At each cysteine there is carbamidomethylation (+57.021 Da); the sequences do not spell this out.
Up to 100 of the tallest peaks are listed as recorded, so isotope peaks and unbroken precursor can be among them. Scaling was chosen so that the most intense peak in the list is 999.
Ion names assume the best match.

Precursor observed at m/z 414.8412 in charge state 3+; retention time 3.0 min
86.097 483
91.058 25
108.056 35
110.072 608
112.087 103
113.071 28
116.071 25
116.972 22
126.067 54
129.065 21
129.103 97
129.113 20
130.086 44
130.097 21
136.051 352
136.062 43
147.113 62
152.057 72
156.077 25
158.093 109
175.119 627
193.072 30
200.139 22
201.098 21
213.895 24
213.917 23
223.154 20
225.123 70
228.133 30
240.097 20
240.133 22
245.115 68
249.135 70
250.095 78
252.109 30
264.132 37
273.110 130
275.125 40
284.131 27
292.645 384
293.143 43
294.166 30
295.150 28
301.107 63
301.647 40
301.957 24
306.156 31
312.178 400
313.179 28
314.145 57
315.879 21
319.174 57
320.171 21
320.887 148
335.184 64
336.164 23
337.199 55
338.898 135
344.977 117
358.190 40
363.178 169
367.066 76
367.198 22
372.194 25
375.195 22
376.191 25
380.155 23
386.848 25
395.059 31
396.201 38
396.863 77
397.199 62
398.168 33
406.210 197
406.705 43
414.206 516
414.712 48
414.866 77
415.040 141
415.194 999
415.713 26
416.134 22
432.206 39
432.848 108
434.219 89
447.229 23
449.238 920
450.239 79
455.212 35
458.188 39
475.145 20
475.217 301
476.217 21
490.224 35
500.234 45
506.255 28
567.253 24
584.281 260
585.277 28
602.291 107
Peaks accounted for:
110.072,imm. H
112.087,imm. R-NH3
129.113,imm. R
158.093,y1-NH3
175.119,y1
252.109,b2
319.174,y3
447.229,y4
What it could be:
* HNEGDDQQGSR	probable
Modified residues: none; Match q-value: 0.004; Measured neutral mass: 1241.502 Da

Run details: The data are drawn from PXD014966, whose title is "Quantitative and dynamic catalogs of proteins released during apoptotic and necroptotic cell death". This one is from Homo sapiens. Experimental condition: time: 3 h; method: label-free. Digestion protease: trypsin. Fragmentation: HCD.